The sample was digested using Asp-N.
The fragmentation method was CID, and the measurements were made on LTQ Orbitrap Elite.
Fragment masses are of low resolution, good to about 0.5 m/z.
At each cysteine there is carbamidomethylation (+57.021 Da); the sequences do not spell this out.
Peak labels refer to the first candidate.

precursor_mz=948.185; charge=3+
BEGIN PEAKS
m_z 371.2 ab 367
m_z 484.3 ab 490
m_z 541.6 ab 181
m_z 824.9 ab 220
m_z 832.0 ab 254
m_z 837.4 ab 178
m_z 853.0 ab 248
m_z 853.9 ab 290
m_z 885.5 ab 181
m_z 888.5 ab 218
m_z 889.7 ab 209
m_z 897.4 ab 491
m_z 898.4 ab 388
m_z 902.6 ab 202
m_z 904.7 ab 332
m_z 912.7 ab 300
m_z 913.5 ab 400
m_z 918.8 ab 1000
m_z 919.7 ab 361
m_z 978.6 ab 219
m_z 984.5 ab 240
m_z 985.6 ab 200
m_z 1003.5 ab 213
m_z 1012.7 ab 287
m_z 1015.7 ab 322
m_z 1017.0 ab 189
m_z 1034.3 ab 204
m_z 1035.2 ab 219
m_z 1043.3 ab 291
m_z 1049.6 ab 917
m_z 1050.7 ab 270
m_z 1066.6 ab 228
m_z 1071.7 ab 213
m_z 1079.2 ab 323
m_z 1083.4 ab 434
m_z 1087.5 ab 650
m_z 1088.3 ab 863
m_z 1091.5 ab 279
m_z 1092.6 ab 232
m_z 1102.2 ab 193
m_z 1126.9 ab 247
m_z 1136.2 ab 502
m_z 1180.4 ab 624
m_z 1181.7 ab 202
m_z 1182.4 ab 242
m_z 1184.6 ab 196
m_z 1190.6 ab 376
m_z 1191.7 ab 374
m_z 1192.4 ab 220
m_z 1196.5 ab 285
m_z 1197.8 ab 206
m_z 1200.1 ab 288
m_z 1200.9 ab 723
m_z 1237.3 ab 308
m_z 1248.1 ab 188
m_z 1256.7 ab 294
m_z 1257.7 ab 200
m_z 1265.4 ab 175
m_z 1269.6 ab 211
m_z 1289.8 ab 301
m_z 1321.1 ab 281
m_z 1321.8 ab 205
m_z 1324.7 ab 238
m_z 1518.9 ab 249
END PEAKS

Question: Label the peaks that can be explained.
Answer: 1091.5 = y10; 1190.6 = y11; 1289.8 = y12; 1518.9 = y15; 897.4 = y17^2+; 1003.5 = y19^2+; 1087.5 = y21^2+; 1180.4 = y23^2+; 824.9 = y24^3+; 371.2 = b3; 484.3 = b4; 837.4 = b8; 1049.6 = b10; 1196.5 = b11; 1324.7 = b12; 1200.1 = b23^2+; 1256.7 = b24^2+; 1321.1 = b25^2+; 918.8 = b26^3+; 902.6 = y8-H2O; 888.5 = y17-H2O^2+; 1050.7 = b10 isotope; 1092.6 = y10 isotope

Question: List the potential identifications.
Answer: (+42.01)-SLQIGKPAPDFKGTAVVNGAFEEIKLA (almost certain)

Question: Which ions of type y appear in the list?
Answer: y10, y11, y12, y15, y17, y19, y21, y23 and y24.